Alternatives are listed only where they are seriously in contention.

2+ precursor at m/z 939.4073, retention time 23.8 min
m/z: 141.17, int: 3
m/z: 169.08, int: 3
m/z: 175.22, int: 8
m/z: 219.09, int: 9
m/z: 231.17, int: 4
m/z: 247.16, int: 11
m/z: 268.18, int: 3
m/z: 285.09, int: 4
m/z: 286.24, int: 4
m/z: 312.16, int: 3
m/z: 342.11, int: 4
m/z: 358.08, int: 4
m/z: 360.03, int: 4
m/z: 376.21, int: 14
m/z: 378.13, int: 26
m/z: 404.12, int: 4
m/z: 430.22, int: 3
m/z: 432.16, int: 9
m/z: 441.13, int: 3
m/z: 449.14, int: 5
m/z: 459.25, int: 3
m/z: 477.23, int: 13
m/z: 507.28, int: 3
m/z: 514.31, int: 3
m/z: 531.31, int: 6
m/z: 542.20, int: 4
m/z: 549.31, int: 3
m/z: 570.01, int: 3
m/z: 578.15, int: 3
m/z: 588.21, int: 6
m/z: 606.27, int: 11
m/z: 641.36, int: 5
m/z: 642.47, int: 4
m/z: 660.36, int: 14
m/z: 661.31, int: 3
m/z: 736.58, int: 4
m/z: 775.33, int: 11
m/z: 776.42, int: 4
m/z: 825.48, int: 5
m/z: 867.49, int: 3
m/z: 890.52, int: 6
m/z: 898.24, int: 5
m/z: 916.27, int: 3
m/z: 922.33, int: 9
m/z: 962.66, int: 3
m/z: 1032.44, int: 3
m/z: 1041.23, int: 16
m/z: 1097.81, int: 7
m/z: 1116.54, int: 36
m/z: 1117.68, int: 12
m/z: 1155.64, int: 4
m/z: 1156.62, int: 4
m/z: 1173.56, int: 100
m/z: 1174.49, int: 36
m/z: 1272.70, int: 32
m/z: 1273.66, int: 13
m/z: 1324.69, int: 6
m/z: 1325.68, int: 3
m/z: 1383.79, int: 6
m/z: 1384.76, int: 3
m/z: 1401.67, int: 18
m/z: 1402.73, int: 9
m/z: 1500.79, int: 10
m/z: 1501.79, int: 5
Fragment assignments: 175.22 [y1], 432.16 [y4], 531.31 [y5], 660.36 [y6], 775.33 [y7], 890.52 [y8], 1116.54 [y10], 1173.56 [y11], 1272.70 [y12], 1401.67 [y13], 1500.79 [y14], 231.17 [b2], 378.13 [b3], 477.23 [b4], 606.27 [b5], 514.31 [y5-NH3], 1155.64 [y11-H2O], 360.03 [b3-H2O], 459.25 [b4-H2O], 588.21 [b5-H2O], 449.14 [a4], 661.31 [y6 M+1], 776.42 [y7 M+1], 1117.68 [y10 M+1], 1174.49 [y11 M+1], 1273.66 [y12 M+1], 1402.73 [y13 M+1], 1501.79 [y14 M+1]
Interpretation: TEM[Oxidation]VEVGPEDDEVGAER - firm, 99%
Modified residues: oxidation on M3 | Error: +0.2 ppm | Bond coverage: 12 of 16 | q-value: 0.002 | Source protein: Caveolae-associated protein 1 (Cavin1, O54724) | Location: 341-357 | Taxon: Mus musculus | Neutral mass: 1876.800 Da

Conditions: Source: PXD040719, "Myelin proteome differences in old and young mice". The sample is from Mus musculus. Sample conditions: strain: C57BL/6J; material: sciatic nerve myelin fraction (pooled nerves); extract: myelin isolated by sucrose gradient ultracentrifugation. Digest: trypsin. The mass spectrometer used was Orbitrap Fusion Lumos, with HCD as the fragmentation method. Fragments were measured at unit resolution, so match them within 0.5 m/z.